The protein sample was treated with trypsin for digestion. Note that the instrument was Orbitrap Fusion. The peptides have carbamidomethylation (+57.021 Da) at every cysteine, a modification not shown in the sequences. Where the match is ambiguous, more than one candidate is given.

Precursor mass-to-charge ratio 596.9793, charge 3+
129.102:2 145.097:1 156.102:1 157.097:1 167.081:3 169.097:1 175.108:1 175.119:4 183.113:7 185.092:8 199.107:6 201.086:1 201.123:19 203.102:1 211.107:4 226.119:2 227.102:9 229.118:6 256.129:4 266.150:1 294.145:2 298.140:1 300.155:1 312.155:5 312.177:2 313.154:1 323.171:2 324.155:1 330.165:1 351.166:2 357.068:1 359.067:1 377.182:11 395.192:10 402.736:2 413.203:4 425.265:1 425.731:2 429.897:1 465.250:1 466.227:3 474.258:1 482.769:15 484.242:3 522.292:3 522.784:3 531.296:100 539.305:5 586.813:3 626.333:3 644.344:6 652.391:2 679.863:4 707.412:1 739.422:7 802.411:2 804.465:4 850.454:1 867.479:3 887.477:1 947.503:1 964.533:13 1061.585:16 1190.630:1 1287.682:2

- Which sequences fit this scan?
  EVTTAPEPPQSLNLHR
Confidence: 99%

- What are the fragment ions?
  169.097,int(AP)
175.108,int(TT-28)
175.119,y1
185.092,int(TT-18)
199.107,int(PE-28)
201.123,a2
203.102,int(TT)
211.107,b2-18
226.119,int(PQ)
227.102,int(PE)
229.118,b2
298.140,int(APE)
312.155,b3-18
312.177,y2
323.171,int(PPQ)
324.155,int(PEP)
330.165,b3
395.192,int(APEP)
413.203,b4-18
425.265,y3
425.731,y7-17^2
474.258,y8-17^2
482.769,y8^2
484.242,b5-18
522.292,y9-18^2
522.784,y9-17^2
531.296,y9^2
539.305,y4
586.813,y10-18^2
644.344,y11^2
652.391,y5
679.863,y12^2
739.422,y6
850.454,y7-17
867.479,y7
947.503,y8-17
964.533,y8
1061.585,y9
1190.630,y10
1287.682,y11

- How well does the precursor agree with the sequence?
  The deviation from the calculated m/z of 596.9795 is -0.3 ppm.

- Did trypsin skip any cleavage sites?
  Count: 0.